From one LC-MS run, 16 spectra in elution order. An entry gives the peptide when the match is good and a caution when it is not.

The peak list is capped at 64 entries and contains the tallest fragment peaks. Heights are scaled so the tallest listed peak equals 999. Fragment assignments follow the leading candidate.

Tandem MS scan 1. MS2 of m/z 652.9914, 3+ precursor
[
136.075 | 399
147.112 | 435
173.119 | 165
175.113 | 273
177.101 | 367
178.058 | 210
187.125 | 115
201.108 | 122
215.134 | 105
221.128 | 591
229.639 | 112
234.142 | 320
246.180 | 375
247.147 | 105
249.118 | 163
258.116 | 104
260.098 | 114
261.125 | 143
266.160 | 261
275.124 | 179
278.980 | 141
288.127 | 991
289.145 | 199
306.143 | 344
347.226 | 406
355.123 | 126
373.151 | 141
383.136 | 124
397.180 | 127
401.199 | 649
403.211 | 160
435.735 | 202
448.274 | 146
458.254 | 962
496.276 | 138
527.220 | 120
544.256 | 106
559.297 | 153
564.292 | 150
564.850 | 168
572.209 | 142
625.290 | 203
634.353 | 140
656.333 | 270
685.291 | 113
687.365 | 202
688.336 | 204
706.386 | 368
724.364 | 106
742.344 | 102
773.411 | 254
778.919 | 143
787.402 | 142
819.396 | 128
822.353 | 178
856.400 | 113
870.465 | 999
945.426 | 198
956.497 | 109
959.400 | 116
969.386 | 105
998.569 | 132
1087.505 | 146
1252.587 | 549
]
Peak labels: none made
Sequences that fit: unknown

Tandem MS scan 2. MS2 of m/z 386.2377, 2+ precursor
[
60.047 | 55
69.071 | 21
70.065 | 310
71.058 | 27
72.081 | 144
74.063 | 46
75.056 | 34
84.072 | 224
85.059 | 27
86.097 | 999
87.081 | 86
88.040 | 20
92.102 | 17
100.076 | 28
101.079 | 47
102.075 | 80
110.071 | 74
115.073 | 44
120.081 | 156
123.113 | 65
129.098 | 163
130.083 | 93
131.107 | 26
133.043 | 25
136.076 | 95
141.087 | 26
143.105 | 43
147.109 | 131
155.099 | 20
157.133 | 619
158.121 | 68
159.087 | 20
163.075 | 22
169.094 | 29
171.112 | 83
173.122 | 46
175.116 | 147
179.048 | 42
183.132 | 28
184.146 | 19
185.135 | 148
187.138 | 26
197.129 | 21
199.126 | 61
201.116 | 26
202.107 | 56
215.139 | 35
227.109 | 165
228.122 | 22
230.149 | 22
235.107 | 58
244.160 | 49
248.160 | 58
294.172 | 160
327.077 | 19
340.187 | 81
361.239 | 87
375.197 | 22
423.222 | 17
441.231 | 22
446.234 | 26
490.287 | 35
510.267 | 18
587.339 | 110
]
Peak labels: 86.10 immonium L/I, 157.13 a2, 70.07 immonium P, 294.17 y5^2+, 587.34 y5, 340.19 int LPE, 248.16 y2, 215.14 int LT, 490.29 y4, 230.15 y2-H2O, 441.23 int PELT, 197.13 int LT-H2O
Sequences that fit:
- ALPELTK: uncertain

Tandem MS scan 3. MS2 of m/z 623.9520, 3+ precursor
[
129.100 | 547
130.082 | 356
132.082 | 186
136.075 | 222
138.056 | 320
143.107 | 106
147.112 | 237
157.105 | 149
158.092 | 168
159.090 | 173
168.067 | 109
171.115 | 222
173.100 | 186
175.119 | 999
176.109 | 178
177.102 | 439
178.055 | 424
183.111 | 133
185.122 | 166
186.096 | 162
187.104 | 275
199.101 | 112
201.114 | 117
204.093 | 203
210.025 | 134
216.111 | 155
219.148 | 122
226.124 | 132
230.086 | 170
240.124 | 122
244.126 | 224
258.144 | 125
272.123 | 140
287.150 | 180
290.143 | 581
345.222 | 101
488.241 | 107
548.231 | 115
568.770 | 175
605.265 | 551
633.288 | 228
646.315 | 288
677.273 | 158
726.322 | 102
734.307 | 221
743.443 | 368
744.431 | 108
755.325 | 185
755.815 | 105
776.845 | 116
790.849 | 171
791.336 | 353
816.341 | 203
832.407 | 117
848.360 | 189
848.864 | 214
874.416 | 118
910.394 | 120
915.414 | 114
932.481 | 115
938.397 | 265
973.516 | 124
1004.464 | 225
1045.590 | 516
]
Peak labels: 175.12 y1, 290.14 y2, 605.27 b4, 791.34 b6, 938.40 b7, 633.29 y10^2+, 734.31 b5, 848.86 b13^2+ M+1, 816.34 y6-NH3, 848.36 b13^2+, 287.15 b2-NH3, 568.77 y9^2+, 790.85 b12^2+, 158.09 y1-NH3, 677.27 y5, 548.23 y4, 915.41 y7-NH3, 726.32 b11^2+
Sequences that fit:
- FRED[+57.0215]EGFVREEEDR: outside chance
- FRE[+57.0215]DEGFVREEEDR: outside chance
- [+57.0215]-FREDEGFVREEEDR: outside chance
The site of the modification is ambiguous.

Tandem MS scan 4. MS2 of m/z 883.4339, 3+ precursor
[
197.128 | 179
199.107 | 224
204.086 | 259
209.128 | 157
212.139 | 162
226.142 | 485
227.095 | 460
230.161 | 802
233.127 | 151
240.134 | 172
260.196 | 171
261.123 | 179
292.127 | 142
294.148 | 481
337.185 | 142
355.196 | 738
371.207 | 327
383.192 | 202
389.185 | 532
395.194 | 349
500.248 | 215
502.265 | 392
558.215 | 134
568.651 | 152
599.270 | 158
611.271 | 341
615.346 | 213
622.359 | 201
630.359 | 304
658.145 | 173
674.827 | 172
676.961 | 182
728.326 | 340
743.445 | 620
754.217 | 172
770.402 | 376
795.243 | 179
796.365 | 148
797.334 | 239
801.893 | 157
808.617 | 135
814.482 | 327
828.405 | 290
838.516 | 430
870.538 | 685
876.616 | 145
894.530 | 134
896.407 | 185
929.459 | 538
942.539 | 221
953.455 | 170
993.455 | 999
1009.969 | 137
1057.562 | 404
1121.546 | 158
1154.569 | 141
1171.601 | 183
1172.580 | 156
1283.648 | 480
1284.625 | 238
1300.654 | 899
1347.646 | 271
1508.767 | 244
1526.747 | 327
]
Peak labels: 993.46 y9, 1300.65 b11, 355.20 int PEK, 743.45 b6, 929.46 y9-CH4SO, 389.19 int PYQ, 294.15 y2, 1283.65 y12-CH4SO, 1057.56 b9, 502.27 int PYQL, 395.19 y3, 611.27 y5, 371.21 b3-H2O, 814.48 b7, 1526.75 b13, 630.36 b5, 1347.65 y12, 797.33 y7, 942.54 b8, 500.25 b4-NH3, 615.35 int PYQLI, 383.19 int PVAD, 622.36 int PEKPVA, 896.41 y8, 1171.60 b10, 197.13 int PV, 261.12 int PY, 599.27 int PVADSE, 1121.55 y10, 209.13 b2-NH3, 233.13 int PY-CO, 292.13 int YQ, 337.19 int PEK-H2O
Sequences that fit:
- KPYQLIAQDNEPEKPVADSETKM[+15.9949] picked at isotope +1: probable

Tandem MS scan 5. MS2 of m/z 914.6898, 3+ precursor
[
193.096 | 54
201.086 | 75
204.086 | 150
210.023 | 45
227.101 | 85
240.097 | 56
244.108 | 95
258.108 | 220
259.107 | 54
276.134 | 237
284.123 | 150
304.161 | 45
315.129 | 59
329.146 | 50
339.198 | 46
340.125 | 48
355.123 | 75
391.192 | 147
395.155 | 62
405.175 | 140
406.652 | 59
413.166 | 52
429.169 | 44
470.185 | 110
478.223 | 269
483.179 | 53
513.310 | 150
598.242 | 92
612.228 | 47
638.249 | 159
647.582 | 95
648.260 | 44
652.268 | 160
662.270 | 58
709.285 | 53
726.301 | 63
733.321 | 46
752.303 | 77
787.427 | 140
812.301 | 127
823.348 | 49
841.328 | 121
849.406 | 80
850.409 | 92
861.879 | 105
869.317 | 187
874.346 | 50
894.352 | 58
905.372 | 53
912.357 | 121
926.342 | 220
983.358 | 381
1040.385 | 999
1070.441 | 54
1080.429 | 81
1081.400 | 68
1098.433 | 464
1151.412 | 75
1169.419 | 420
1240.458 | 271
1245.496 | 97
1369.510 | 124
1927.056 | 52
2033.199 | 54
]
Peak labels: 1040.39 y10, 1098.43 b11, 1169.42 y11, 983.36 y9, 1240.46 y12, 478.22 y4, 276.13 int FQ, 926.34 y8, 258.11 int EQ, 869.32 y7, 652.27 y5, 284.12 b3, 391.19 y3, 405.18 int EFQ, 812.30 y6, 1369.51 y13, 912.36 b9, 841.33 b8, 470.19 b5, 1245.50 b12, 598.24 b6, 227.10 int PE, 1080.43 b11-H2O, 201.09 int EA, 1151.41 y11-H2O, 1081.40 b11-NH3, 726.30 b7, 315.13 int GEQ, 406.65 y6^2+, 894.35 b9-H2O, 240.10 int EQ-H2O, 483.18 y9-H2O^2+, 709.29 b7-NH3, 413.17 int PEGE, 329.15 int QEA, 612.23 y12-NH3^2+, 304.16 y2
Sequences that fit:
- GPEGEQQDAGEFQEAEGGGGC[+57.0215]C[+71.0371]SSER: probable

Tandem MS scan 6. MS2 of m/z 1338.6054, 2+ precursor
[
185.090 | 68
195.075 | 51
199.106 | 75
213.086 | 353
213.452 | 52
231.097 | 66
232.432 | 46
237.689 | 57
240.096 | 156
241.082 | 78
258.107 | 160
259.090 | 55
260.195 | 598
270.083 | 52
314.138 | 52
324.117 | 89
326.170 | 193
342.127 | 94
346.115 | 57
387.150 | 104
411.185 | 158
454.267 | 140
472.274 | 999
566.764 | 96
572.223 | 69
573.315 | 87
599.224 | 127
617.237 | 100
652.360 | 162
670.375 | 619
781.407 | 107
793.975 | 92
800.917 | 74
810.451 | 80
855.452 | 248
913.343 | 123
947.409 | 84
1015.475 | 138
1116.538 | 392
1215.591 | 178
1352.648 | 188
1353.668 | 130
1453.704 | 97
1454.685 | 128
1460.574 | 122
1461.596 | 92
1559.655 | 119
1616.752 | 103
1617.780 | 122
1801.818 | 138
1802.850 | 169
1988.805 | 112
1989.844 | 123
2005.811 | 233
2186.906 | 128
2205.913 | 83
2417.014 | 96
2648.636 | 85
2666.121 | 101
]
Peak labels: 472.27 y4, 670.38 y6, 260.20 y2, 1116.54 y10, 213.09 b2-H2O, 855.45 y8, 2005.81 b17, 326.17 int PDL, 1352.65 y12, 1215.59 y11, 652.36 y6-H2O, 258.11 int EQ, 411.19 int PTPD, 240.10 int EQ-H2O, 454.27 y4-H2O, 1015.48 y9, 1801.82 y16, 2186.91 b19-NH3, 599.22 b5-H2O, 913.34 b8-H2O, 1460.57 b12, 1559.66 b13, 1988.81 b17-NH3, 781.41 y7-NH3, 387.15 int EQE, 1616.75 y14, 617.24 b5, 1453.70 y13, 342.13 b3-H2O, 573.32 y5, 241.08 int EE-H2O, 199.11 int PT, 231.10 b2, 346.12 int C[+57.0215]GQ, 259.09 int EE
Sequences that fit:
- ETEQEEQGQYTHVTC[+57.0215]GQPTPDLK picked at isotope +1: secure

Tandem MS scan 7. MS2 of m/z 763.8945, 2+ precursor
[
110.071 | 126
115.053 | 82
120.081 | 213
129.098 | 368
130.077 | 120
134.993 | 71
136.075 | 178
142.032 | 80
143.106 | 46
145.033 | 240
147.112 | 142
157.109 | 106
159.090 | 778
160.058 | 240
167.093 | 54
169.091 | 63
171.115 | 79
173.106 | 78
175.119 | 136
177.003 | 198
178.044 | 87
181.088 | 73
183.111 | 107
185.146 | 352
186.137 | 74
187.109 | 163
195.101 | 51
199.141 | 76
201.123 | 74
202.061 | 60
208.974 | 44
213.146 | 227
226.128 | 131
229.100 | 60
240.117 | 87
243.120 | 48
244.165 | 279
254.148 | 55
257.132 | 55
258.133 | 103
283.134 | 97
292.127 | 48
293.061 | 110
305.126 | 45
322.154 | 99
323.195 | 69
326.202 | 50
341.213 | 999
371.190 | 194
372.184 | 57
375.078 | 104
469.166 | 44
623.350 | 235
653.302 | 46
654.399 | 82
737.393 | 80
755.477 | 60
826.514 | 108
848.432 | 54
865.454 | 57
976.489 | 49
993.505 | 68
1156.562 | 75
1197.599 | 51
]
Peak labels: 341.21 y3, 159.09 immonium W, 244.17 y2, 623.35 y6, 120.08 immonium F, 147.11 y1, 183.11 b2-H2O, 737.39 y7, 201.12 b2, 993.51 y9, 865.45 y8, 848.43 y8-NH3, 976.49 y9-NH3
Sequences that fit:
- LSWFQQNPGQPPK: favoured

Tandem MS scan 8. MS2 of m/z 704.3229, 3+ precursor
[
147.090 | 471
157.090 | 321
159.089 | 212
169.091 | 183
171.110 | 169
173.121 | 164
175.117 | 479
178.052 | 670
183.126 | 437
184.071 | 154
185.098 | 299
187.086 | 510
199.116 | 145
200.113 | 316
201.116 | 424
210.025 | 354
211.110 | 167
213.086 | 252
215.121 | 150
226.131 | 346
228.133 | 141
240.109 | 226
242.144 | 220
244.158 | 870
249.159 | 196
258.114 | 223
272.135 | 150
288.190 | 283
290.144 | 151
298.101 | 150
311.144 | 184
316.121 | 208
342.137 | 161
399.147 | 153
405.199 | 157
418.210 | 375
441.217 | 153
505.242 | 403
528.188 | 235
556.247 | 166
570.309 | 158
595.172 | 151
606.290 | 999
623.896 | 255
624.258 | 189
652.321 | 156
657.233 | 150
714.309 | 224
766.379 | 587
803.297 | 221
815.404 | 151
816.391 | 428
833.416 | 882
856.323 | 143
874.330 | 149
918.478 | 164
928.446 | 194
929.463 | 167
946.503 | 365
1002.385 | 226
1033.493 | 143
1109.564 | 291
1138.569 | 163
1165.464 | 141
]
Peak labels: 606.29 y5, 833.42 y7, 816.39 y7-NH3, 505.24 y4, 418.21 y3, 946.50 y8, 1109.56 y9, 213.09 b2-H2O, 528.19 b5-H2O, 1002.39 b9, 803.30 b7, 929.46 y8-NH3, 399.15 b4-H2O, 815.40 y7-H2O, 657.23 b6-H2O, 874.33 b8, 856.32 b8-H2O, 1165.46 b10
Sequences that fit:
- ETEGEEQAQYLQVTSC[+71.0371]PK: uncertain

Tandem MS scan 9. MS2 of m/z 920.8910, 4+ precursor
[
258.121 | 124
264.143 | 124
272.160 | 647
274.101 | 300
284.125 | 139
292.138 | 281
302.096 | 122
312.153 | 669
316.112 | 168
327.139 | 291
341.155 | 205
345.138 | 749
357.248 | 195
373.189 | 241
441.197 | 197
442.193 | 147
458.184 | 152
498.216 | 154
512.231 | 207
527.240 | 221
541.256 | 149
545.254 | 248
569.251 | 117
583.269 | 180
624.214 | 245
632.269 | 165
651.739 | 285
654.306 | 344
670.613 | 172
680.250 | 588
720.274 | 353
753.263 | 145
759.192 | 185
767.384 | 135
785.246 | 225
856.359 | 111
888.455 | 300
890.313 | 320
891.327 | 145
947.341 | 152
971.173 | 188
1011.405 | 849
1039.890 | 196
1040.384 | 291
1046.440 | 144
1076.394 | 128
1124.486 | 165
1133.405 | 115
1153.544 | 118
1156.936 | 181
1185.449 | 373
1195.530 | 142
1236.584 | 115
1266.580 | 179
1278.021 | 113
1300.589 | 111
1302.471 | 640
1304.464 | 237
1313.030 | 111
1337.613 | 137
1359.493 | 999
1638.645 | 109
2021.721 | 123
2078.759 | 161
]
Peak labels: 1359.49 y10, 345.14 int QDT, 312.15 int DPV, 272.16 b3, 680.25 y10^2+, 1185.45 y19^2+, 720.27 int PQDTYD, 274.10 int TGD, 1040.38 y16^2+ M+1, 292.14 int PGH, 545.25 b6, 624.21 y4, 527.24 b6-H2O, 512.23 int PVDEA, 441.20 int PVDE, 1039.89 y16^2+, 583.27 int PVDEAA, 316.11 int DEA, 2078.76 y16, 947.34 y6, 442.19 int PQDT, 753.26 y5, 1133.41 y8, 1313.03 y22^2+
Sequences that fit:
- TVATGDPVDEAAALPGHPQDTYDPEADH[+57.0215]EC[+57.0215]C[+57.0215]ER: outside chance
- TVATGDPVDEAAALPGHPQDTYDPEAD[+57.0215]HEC[+57.0215]C[+57.0215]ER: outside chance
The site of the modification is ambiguous.

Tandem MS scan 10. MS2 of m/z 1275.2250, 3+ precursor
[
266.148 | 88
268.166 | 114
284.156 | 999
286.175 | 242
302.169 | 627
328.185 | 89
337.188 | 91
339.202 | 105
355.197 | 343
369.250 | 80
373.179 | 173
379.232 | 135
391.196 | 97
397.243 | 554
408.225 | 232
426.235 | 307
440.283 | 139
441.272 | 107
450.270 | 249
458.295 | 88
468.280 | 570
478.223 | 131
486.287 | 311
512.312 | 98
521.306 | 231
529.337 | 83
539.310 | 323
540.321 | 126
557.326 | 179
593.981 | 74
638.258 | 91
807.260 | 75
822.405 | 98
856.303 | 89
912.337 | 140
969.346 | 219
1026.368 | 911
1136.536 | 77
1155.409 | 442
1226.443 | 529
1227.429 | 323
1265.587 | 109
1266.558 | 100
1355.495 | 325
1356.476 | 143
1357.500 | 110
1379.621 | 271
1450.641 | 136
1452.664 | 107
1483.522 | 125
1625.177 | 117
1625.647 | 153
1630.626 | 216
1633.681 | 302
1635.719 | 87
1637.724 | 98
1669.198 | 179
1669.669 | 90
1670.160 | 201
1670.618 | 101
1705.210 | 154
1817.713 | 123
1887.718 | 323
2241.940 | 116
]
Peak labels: 284.16 b3-H2O, 1026.37 y10, 302.17 b3, 468.28 b5-H2O, 397.24 b4-H2O, 1226.44 y12, 1155.41 y11, 1355.50 y13, 539.31 b6-H2O, 1887.72 y18, 486.29 b5, 1633.68 y31^2+, 286.18 int TLA, 969.35 y9, 1630.63 y15, 557.33 b6, 1669.20 y32^2+, 373.18 y3-H2O, 912.34 y8, 478.22 y4, 1625.18 y31-NH3^2+, 268.17 int TLA-H2O, 391.20 y3, 638.26 y5, 458.30 a5
Sequences that fit:
- SLTLAAPGEVRGPEGEQQDAGEFQEAEGGGGC[+57.0215]C[+57.0215]SSER picked at isotope +1: favoured

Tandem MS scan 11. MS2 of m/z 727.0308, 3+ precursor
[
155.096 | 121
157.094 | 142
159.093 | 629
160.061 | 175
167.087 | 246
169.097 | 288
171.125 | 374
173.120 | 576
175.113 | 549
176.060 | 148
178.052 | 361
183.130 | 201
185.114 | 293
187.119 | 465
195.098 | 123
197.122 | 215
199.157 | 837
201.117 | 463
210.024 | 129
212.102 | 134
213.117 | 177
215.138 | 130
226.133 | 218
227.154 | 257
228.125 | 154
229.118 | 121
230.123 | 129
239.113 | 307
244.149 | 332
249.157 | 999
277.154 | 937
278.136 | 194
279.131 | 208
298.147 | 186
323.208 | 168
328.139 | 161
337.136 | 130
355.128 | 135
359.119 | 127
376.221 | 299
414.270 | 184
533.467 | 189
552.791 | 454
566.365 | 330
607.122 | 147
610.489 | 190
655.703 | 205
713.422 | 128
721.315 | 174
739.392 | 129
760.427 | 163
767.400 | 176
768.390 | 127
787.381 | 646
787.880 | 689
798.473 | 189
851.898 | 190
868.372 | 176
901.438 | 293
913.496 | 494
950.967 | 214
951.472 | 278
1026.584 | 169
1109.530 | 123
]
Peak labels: 249.16 a2, 277.15 b2, 787.88 y14^2+ M+1, 787.38 y14^2+, 552.79 y9^2+, 376.22 b3, 901.44 y16^2+, 951.47 y17^2+ M+1, 950.97 y17^2+, 851.90 y15^2+, 359.12 int EGDG
Sequences that fit:
- YLVVEPAEGDGALC[+57.0215]LVC[+57.0215]RR picked at isotope +2: probable

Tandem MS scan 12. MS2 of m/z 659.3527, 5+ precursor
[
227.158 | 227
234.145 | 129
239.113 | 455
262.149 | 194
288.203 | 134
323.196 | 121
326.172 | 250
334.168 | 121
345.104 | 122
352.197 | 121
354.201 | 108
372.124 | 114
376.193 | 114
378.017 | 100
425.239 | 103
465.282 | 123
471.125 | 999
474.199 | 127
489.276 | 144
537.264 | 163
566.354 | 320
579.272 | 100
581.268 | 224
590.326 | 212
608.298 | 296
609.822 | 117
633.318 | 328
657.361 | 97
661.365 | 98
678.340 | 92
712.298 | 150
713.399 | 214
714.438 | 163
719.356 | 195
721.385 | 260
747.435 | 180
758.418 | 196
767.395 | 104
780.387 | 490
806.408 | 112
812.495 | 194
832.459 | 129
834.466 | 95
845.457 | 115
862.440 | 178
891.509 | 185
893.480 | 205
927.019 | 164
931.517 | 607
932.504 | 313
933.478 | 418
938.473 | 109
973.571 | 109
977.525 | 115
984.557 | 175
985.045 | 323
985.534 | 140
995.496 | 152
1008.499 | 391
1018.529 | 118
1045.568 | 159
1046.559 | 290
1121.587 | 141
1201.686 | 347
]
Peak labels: 590.33 y5, 758.42 y7, 262.15 y2, 537.26 b10-H2O^2+, 1045.57 y10, 489.28 y4, 985.53 y18-H2O^2+, 465.28 b4, 845.46 y8, 376.19 y3, 806.41 b7, 661.37 y6
Sequences that fit:
- IITHPN[-17.0265]FNGNTLDNDIMLIKLSSPATLNSR: outside chance
- IITHPNFNGNTLDN[-17.0265]DIMLIKLSSPATLNSR: outside chance
- IITHPNFN[-17.0265]GNTLDNDIMLIKLSSPATLNSR: outside chance
- IITHPNFNGN[-17.0265]TLDNDIMLIKLSSPATLNSR: outside chance
The site of the modification is ambiguous.

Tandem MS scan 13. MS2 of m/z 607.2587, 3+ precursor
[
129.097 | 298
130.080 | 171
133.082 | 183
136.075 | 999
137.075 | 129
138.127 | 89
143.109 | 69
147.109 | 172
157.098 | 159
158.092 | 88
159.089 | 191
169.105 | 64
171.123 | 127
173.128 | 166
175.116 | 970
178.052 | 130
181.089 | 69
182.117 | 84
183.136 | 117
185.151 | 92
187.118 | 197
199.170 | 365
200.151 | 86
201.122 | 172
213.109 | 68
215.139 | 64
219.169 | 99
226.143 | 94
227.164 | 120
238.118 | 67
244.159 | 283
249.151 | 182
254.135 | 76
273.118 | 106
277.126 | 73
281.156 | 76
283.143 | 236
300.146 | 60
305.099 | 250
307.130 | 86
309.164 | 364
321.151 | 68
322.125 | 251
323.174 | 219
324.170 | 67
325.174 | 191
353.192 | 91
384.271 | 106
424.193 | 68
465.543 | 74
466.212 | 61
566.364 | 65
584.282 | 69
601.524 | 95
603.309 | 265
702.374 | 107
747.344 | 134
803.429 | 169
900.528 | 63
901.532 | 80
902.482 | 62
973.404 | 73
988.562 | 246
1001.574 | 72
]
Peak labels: 136.08 immonium Y, 175.12 y1, 283.14 a2, 747.34 y5, 273.12 y2-NH3, 158.09 y1-NH3, 973.40 y7-NH3, 584.28 y4
Sequences that fit:
- YFDPLRNEYFFDR with a calcium ion in place of two protons (+37.947 Da) (unlocalised): uncertain

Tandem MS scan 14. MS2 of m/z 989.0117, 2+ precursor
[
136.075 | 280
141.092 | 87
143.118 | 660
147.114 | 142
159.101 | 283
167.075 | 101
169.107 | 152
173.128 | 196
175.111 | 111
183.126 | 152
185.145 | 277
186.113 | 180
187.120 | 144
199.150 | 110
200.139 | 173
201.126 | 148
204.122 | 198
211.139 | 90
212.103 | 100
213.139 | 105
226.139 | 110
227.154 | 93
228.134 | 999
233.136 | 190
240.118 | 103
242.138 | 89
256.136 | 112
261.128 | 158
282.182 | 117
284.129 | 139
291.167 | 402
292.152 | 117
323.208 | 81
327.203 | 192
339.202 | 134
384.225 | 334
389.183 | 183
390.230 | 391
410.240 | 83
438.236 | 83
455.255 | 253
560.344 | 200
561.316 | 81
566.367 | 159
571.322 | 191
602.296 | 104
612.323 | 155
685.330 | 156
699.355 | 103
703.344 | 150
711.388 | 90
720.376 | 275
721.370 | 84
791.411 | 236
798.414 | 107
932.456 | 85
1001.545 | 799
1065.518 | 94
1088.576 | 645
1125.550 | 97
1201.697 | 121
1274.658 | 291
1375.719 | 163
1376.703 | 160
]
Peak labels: 228.13 b2, 1001.55 y10, 143.12 a1, 1088.58 y11, 291.17 y3, 390.23 y4, 384.23 b4, 1274.66 y12, 720.38 y7, 455.26 b5, 791.41 y8, 560.34 y6, 327.20 b3, 200.14 a2, 1375.72 y13, 685.33 b7-H2O, 703.34 b7, 147.11 y1, 282.18 int PLA, 602.30 b6
Sequences that fit:
- [+57.0215]-IGVGAM[+15.9949]TWSPLAC[+57.0215]GIVSGK: favoured

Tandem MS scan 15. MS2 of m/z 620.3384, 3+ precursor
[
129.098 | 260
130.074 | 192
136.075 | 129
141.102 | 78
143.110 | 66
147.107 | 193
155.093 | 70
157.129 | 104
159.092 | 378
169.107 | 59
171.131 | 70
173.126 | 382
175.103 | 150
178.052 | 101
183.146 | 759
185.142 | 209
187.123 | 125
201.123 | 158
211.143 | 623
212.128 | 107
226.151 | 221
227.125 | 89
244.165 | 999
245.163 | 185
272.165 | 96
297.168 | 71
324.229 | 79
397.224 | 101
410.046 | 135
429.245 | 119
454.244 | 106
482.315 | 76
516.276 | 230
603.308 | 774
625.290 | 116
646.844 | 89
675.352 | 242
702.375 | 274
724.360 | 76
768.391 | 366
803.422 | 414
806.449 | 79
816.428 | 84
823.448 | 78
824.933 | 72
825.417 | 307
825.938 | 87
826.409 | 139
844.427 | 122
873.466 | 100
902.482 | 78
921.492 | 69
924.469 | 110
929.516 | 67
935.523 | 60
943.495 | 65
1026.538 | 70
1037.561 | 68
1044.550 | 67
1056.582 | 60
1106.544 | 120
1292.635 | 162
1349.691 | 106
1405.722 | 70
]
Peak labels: none made
Sequences that fit: no confident match

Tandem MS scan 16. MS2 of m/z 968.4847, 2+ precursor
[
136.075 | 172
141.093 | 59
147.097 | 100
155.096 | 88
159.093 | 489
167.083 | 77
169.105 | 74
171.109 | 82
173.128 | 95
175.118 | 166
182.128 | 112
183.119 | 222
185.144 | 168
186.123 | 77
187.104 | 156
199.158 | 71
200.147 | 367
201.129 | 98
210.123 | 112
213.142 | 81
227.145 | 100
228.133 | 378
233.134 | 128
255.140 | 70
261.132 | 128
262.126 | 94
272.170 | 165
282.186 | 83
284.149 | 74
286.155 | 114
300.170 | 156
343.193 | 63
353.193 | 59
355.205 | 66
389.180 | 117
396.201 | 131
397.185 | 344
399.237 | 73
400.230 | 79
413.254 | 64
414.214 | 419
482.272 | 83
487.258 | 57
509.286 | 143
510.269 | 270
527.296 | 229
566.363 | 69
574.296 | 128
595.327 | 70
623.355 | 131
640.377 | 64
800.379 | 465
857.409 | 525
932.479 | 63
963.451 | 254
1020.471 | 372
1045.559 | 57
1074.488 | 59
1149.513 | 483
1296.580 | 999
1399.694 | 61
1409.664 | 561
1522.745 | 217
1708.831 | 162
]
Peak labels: 1296.58 y11, 1409.66 y12, 857.41 y8, 159.09 immonium W, 1149.51 y10, 414.21 b3, 228.13 b2, 1020.47 y9, 397.19 b3-NH3, 510.27 b4-NH3, 527.30 b4, 1522.75 y13, 136.08 immonium Y, 175.12 y1, 1708.83 y14, 300.17 int WL, 509.29 b4-H2O, 396.20 b3-H2O, 623.36 b5-NH3, 574.30 y6, 286.16 int VW, 210.12 b2-H2O, 400.23 y4, 399.24 int VWL, 413.25 int WLL, 640.38 b5, 487.26 y5
Sequences that fit:
- QVWLLFEYPE[+57.0215]SSGPAR: favoured
- QVWLLFE[+57.0215]YPESSGPAR: outside chance
The site of the modification is ambiguous.

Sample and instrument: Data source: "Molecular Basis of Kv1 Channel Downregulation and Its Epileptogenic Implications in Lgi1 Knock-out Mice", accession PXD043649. The sample comes from Mus musculus. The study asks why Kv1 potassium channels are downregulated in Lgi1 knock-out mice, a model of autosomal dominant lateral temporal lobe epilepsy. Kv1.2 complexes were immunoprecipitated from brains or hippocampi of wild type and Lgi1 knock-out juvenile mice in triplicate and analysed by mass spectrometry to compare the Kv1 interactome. Experimental condition: extract: anti-Kv1.2 immunoprecipitate (CHAPS-solubilised). Protein digestion was performed with trypsin. Note that the instrument was Q Exactive.